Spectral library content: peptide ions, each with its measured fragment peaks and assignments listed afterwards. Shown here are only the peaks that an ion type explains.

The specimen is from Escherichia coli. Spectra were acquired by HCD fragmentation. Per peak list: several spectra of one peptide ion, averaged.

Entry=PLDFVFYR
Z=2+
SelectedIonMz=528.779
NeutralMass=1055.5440
mass | Rel. Int. | ion
----- | ----- | -----
86.10 | 0.92 | immonium L/I
112.09 | 0.06 | immonium R-NH3
120.08 | 0.69 | immonium F
136.08 | 0.23 | immonium Y
158.09 | 0.14 | y1-NH3+
175.12 | 0.45 | y1+
183.15 | 1.00 | a2+
201.12 | 0.08 | int. LD-CO
211.14 | 0.17 | b2+
229.12 | 0.08 | int. LD
235.11 | 0.13 | int. DF-CO
263.10 | 0.19 | int. DF
283.14 | 0.10 | int. FY-CO
311.14 | 0.05 | int. FY
321.16 | 0.16 | y2-NH3+
326.17 | 0.25 | b3+
338.18 | 0.07 | y2+
362.17 | 0.14 | int. DFV
376.19 | 0.07 | int. LDF
394.21 | 0.03 | int. FVF
468.22 | 0.13 | y3-NH3+
485.25 | 0.15 | y3+
584.32 | 0.15 | y4+
731.39 | 0.46 | y5+
846.41 | 0.57 | y6+
959.50 | 0.28 | y7+
Match confidence: secure

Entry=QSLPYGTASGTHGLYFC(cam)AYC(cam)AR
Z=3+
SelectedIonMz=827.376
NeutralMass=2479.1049
mass | Rel. Int. | ion
----- | ----- | -----
175.12 | 0.14 | y1+
188.10 | 0.12 | a2+
198.09 | 0.34 | b2-H2O+
199.07 | 0.10 | b2-NH3+
216.10 | 0.40 | b2+
233.13 | 0.35 | int. PY-CO
246.16 | 0.04 | y2+
261.12 | 0.11 | int. PY
311.17 | 0.48 | b3-H2O+
312.15 | 0.07 | b3-NH3+
318.14 | 0.09 | int. PYG
329.18 | 0.39 | b3+
406.19 | 0.09 | y3+
409.21 | 0.07 | b4-NH3+
419.19 | 0.06 | int. PYGT
569.25 | 0.10 | y4+
620.29 | 0.11 | b13-H2O++
640.29 | 0.13 | y5+
676.83 | 0.06 | b14-H2O++
709.31 | 0.15 | y11++
717.98 | 0.09 | y19+++
788.35 | 0.06 | y13++
800.31 | 0.23 | y6+
821.37 | 0.12 | prec-H2O+++
831.86 | 0.11 | y14++
867.38 | 0.13 | y15++
917.90 | 0.10 | y16++
937.41 | 0.09 | y17-H2O++
946.41 | 0.45 | y17++
947.39 | 0.47 | y7+
948.39 | 0.15 | y7+ iso1
1018.94 | 0.05 | y18-H2O++
1027.95 | 0.27 | y18++
1067.47 | 0.16 | y19-H2O++
1076.47 | 1.00 | y19++
1110.45 | 0.40 | y8+
1133.01 | 0.09 | y20++
1223.53 | 0.14 | y9+
1280.56 | 0.52 | y10+
1417.61 | 0.20 | y11+
1518.66 | 0.05 | y12+
1575.68 | 0.09 | y13+
1662.72 | 0.10 | y14+
1733.75 | 0.05 | y15+
Match confidence: secure

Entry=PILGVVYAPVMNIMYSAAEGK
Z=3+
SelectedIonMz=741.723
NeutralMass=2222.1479
mass | Rel. Int. | ion
----- | ----- | -----
169.13 | 0.46 | int. PV-CO
183.15 | 0.52 | a2+
197.13 | 0.37 | int. PV
200.14 | 0.21 | int. NI-CO
204.13 | 0.26 | y2+
211.14 | 0.38 | b2+
228.13 | 0.14 | int. NI
230.11 | 0.29 | int. SAA
246.09 | 0.23 | int. MN
258.11 | 0.12 | int. AEG
263.14 | 0.13 | int. VY
315.17 | 0.18 | y3-H2O+
324.23 | 0.14 | b3+
333.18 | 0.18 | y3+
381.25 | 0.16 | b4+
404.21 | 0.22 | y4+
442.21 | 0.22 | int. PVMN
452.32 | 0.14 | a5+
475.25 | 0.19 | y5+
480.32 | 0.33 | b5+
562.29 | 0.46 | y6+
579.39 | 0.42 | b6+
580.39 | 0.12 | b6+ iso1
725.35 | 0.82 | y7+
813.49 | 0.72 | b8+
856.39 | 1.00 | y8+
969.47 | 0.19 | y9+
1009.61 | 0.37 | b10+
1083.52 | 0.26 | y10+
1214.55 | 0.19 | y11+
Match confidence: secure

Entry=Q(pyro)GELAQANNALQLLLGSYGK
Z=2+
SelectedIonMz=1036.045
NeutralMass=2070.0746
mass | Rel. Int. | ion
----- | ----- | -----
101.07 | 0.10 | immonium Q
102.06 | 0.07 | immonium E
129.10 | 0.21 | y1-H2O+
130.09 | 0.09 | y1-NH3+
136.08 | 0.19 | immonium Y
147.11 | 0.19 | y1+
169.06 | 0.07 | b2+
171.11 | 0.07 | int. LG
186.12 | 0.10 | y2-H2O+
187.11 | 0.06 | y2-NH3+
199.18 | 0.07 | int. LL-CO
204.13 | 0.46 | y2+
215.14 | 0.06 | int. EL-CO
227.18 | 0.10 | int. LL
229.09 | 0.08 | int. NN
243.13 | 0.08 | int. EL
258.15 | 0.07 | int. LGS
270.11 | 0.09 | a3+
298.10 | 0.48 | b3+
299.17 | 0.07 | int. NAL
367.20 | 0.33 | y3+
368.20 | 0.07 | y3+ iso1
371.17 | 0.12 | int. ANNA
383.19 | 0.58 | a4+
393.18 | 0.10 | b4-H2O+
411.19 | 1.00 | b4+
413.21 | 0.07 | int. NNAL
426.27 | 0.08 | int. ALQL
454.23 | 0.26 | y4+
482.23 | 0.55 | b5+
493.24 | 0.07 | y5-H2O+
511.25 | 0.65 | y5+
610.28 | 0.11 | b6+
624.34 | 0.48 | y6+
681.32 | 0.16 | b7+
737.42 | 0.28 | y7+
850.51 | 0.19 | y8+
961.54 | 0.08 | y9-NH3+
963.43 | 0.07 | b10-NH3+
978.57 | 0.11 | y9+
980.45 | 0.18 | b10+
1091.65 | 0.09 | y10+
Match confidence: secure